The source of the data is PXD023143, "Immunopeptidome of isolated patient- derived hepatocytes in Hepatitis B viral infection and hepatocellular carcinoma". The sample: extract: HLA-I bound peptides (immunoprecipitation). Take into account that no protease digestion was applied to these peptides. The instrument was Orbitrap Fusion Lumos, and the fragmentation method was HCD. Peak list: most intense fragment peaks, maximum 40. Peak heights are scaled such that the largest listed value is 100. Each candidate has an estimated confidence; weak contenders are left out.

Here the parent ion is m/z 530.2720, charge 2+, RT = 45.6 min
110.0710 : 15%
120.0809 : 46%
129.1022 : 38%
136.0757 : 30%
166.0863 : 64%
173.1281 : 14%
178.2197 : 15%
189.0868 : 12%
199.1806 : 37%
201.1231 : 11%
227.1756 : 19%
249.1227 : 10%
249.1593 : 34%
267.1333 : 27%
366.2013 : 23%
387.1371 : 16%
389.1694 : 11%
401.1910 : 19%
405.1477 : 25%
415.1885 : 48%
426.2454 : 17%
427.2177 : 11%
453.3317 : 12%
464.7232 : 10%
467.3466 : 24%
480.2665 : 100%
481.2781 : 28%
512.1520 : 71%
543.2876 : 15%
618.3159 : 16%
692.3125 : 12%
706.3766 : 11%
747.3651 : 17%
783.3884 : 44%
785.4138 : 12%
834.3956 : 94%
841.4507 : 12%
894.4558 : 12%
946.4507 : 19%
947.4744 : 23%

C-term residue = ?
F, that is, phenylalanine.

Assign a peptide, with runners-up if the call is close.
{"LYKEATSTF": 0.99}

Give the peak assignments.
120.0809 = immonium F, 136.0757 = immonium Y, 166.0863 = y1, 249.1227 = y2-H2O, 249.1593 = a2, 267.1333 = y2, 389.1694 = internal-EATS, 464.7232 = y8-H2O++, 706.3766 = b6, 783.3884 = y7, 894.4558 = b8, 946.4507 = y8

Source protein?
Integrin beta-3 (ITGB3, P05106), residues 772 to 780.

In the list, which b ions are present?
b6 and b8.

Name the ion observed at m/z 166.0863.
The signal at m/z 166.0863 corresponds to y1, namely the last residue (F), charge 1+.